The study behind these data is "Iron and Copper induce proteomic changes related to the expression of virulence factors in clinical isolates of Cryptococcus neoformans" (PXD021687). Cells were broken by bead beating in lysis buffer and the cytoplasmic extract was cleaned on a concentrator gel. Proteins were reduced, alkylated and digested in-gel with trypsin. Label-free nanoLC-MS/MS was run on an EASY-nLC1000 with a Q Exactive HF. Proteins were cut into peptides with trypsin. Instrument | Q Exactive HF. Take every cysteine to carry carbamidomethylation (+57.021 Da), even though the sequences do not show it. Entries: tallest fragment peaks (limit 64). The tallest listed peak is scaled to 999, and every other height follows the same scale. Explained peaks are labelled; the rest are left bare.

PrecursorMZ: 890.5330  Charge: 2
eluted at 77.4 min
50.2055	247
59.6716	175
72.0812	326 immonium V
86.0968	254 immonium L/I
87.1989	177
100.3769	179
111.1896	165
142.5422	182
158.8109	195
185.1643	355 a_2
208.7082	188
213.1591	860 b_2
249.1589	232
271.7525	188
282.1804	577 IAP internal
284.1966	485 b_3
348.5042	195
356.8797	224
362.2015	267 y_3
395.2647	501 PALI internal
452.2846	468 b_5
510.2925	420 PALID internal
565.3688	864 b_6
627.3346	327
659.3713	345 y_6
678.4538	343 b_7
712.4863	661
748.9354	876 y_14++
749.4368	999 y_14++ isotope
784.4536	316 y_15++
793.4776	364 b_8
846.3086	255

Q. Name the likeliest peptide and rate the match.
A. VIAPALIDSKLPVTSQK (0.99)